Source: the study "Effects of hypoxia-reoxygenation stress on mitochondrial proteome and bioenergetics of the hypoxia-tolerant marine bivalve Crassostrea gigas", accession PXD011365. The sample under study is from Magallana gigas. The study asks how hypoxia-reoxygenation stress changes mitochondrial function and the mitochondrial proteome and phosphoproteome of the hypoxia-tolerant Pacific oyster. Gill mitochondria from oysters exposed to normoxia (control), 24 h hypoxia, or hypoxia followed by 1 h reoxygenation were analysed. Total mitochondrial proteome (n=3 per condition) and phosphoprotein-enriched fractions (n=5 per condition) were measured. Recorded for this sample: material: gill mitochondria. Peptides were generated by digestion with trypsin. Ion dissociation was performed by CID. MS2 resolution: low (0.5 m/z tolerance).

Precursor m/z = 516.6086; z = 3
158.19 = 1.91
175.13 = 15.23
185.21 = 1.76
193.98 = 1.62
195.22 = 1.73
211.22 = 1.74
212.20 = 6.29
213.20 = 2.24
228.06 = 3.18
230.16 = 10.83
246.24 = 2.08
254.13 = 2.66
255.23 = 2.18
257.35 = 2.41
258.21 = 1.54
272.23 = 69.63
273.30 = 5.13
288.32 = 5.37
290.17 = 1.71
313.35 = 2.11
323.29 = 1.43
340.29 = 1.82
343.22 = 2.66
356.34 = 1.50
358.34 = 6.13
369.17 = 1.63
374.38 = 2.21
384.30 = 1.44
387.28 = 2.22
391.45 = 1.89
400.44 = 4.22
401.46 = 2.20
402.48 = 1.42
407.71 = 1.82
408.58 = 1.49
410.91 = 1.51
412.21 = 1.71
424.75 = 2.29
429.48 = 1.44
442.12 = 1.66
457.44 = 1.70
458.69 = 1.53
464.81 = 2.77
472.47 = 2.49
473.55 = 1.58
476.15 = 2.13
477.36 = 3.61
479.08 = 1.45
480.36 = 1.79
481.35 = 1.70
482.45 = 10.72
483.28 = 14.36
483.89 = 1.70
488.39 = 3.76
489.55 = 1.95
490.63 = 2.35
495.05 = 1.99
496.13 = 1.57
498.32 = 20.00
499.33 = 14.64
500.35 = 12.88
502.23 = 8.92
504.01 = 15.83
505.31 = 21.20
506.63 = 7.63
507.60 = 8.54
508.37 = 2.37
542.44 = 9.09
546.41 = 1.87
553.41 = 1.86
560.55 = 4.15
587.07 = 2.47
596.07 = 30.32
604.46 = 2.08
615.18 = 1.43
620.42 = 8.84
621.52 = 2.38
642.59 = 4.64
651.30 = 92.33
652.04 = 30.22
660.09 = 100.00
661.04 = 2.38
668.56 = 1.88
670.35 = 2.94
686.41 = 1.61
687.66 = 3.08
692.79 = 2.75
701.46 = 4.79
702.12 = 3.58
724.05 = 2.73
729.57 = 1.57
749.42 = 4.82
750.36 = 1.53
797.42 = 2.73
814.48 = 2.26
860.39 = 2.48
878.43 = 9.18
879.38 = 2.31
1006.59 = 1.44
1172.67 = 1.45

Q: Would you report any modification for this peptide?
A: No, nothing to report.

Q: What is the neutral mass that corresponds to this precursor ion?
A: 1546.804 Da, where the mass equals 3 times (m/z − 1.00728).

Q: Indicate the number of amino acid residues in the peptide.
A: It contains 13 residues.

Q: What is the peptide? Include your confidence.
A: TKQAIKEEDMQVK
Confidence: 99%

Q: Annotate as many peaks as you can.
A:
b(2)-H2O+	212.20
b(2)+	230.16
y(2)+	246.24
b(3)+	358.34
y(3)+	374.38
b(7)++	400.44
b(8)++	464.81
y(12)+++	483.28
y(4)-NH3+	488.39
y(8)++	504.01
y(4)+	505.31
b(5)+	542.44
y(9)++	560.55
y(10)++	596.07
y(5)+	620.42
y(5)+ M+1	621.52
b(11)++	652.04
y(11)++	660.09
b(6)+	670.35
b(12)++	701.46
y(12)++	724.05
y(6)+	749.42
y(6)+ M+1	750.36
y(7)+	878.43
y(7)+ M+1	879.38

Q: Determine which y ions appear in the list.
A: y2, y3, y4, y5, y6, y7, y8, y9, y10, y11 and y12.

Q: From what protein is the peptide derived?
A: Band 7 domain-containing protein (A0A8W8L6N7), residues 255 to 267 (other genes whose proteins hold it: 1).

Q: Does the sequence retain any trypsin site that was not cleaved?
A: Yes, 2: after K2 and K6.